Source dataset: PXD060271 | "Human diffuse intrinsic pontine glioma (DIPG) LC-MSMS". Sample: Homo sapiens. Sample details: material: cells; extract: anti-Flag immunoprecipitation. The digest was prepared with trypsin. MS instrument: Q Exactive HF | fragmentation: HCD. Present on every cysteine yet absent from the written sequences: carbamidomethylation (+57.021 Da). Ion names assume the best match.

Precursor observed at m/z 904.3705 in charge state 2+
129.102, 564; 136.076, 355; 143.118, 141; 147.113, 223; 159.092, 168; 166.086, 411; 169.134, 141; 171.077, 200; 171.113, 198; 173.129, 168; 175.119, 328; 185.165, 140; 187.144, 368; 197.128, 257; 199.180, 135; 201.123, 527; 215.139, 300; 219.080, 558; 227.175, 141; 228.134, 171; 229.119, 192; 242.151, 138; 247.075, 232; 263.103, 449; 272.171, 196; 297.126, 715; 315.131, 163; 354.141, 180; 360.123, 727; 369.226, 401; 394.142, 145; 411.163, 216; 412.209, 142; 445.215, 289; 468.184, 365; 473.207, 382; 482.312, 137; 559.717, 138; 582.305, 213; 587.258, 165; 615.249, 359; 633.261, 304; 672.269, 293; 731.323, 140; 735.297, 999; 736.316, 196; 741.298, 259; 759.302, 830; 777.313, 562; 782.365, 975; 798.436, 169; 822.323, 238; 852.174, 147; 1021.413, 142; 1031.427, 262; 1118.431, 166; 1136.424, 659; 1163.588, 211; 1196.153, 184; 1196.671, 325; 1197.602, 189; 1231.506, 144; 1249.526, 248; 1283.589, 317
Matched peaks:
y(1): 166.086
y(2): 297.126
y(8): 1031.427
b(4): 315.131
b(8): 633.261
b(10): 777.313
b(12): 1021.413
b(13): 1136.424
b(14): 1249.526
y(3)-H2O: 394.142
b(5)-H2O: 354.141
b(6)-H2O: 411.163
b(7)-H2O: 468.184
b(8)-H2O: 615.249
b(9)-H2O: 672.269
b(10)-H2O: 759.302
b(13)-H2O: 1118.431
b(14)-H2O: 1231.506
int PM(+15.99)D: 360.123
int PM(+15.99)DI: 473.207
int PM(+15.99)DIFD: 735.297
Proposed peptides:
* EGGAGGGFGSPM(+15.99)DIFDMF, probability 85%
Chemical formula: C79H110N18O27S2
Theoretical neutral mass: 1806.7229 Da
Precursor mass error: +1.9 ppm
Intensity explained: 43%
Cleavages seen: 8 of 17
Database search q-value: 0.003
Protein: DnaJ homolog subfamily A member 1 (DNAJA1, P31689)
Location: 74-91
Protein's organism: Homo sapiens
Observed mass: 1806.726 Da
Cleavage: one end was not made by the enzyme
Residues whose order the peaks leave open: E1-A4, G5-F8, G9-S10, P11-M12, F15-D16